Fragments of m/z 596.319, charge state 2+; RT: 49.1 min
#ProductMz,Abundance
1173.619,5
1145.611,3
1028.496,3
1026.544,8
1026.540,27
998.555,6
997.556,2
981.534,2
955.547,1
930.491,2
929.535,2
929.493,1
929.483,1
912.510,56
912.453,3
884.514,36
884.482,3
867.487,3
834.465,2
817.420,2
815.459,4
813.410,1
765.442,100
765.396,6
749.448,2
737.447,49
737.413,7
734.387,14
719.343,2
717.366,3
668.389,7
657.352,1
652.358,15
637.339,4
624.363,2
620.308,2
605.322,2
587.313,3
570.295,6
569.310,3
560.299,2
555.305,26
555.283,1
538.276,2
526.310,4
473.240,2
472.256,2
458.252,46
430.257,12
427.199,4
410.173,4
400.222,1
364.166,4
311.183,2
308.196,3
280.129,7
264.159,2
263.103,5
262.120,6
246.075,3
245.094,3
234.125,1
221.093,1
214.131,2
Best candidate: GRPFPPLFNF
Confidence in the match: almost certain
Modified residues: none
Matched intensity: 77%
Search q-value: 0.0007
Observed mass: 1190.623 Da
Peptide ends: one end was not made by the enzyme
Order not shown by the fragments: G1-R2
Fragment annotation: 214.131 -> b2; 262.120 -> y2-H2O; 263.103 -> y2-NH3; 280.129 -> y2; 308.196 -> PPL internal; 311.183 -> b3; 410.173 -> y3-NH3; 427.199 -> y3; 430.257 -> a4; 458.252 -> b4; 472.256 -> PLFN internal; 538.276 -> b5-NH3; 555.305 -> b5; 569.310 -> PPLFN internal; 587.313 -> prec-H2O++; 620.308 -> y5-NH3; 624.363 -> a6; 637.339 -> y5; 652.358 -> b6; 717.366 -> y6-NH3; 734.387 -> y6; 737.447 -> a7; 765.442 -> b7; 884.514 -> a8; 912.510 -> b8; 998.555 -> a9; 1026.544 -> b9

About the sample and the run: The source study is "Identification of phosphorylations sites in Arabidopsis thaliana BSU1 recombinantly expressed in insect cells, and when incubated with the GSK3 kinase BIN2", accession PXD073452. Source organism: Arabidopsis thaliana. The study maps in vitro phosphorylation sites of the Arabidopsis phosphatase BSU1 (Kelch domain, phosphatase domain and full-length protein) expressed in baculovirus-infected insect cells. The proteins were analysed alone (control) or after incubation with the GSK3 kinase BIN2 expressed in E. coli, with ATP and MgCl2. Protease for the digest: chymotrypsin.